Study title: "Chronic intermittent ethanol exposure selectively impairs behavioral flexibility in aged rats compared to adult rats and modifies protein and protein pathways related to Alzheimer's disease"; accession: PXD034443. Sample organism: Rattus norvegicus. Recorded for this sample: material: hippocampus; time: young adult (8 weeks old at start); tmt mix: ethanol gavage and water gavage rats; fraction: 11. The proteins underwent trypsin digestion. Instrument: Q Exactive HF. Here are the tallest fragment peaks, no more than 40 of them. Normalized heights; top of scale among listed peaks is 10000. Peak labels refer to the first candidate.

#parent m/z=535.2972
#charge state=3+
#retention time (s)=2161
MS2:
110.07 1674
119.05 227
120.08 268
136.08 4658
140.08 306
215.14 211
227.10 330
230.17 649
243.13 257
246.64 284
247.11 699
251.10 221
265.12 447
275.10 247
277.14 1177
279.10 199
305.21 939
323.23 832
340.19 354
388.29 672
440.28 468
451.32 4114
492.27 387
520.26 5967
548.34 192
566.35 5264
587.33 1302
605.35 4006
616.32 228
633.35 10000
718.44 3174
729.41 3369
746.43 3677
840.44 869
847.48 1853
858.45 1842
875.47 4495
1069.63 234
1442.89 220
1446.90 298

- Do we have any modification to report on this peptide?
  Yes, the peptide carries a TMTpro tag on K10.

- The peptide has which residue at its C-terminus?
  Lysine, K.

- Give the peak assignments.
  451.32 y1 +K[TMTpro], 566.35 y2 +D, 729.41 y3 +Y, 858.45 y4 +E, 520.26 b4, 633.35 b5 +L, 746.43 b6 +I, 875.47 b7 +E, 548.34 y2-H2O, 840.44 y4-H2O, 277.14 b2-NH3, 616.32 b5-NH3, 492.27 a4, 605.35 a5, 718.44 a6, 847.48 a7, 215.14 internal-EL-CO, 227.10 internal-PE, 243.13 internal-EL, 251.10 internal-YD-CO, 279.10 internal-YD, 340.19 internal-PEL, 110.07 H immonium, 136.08 Y immonium, 305.21 cleaved tag

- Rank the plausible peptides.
  HRPELIEYDK[TMTpro] (0.99)

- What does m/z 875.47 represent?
  The ion at m/z 875.47 is b7, corresponding to the first 7 residues (HRPELIE), charge 1+.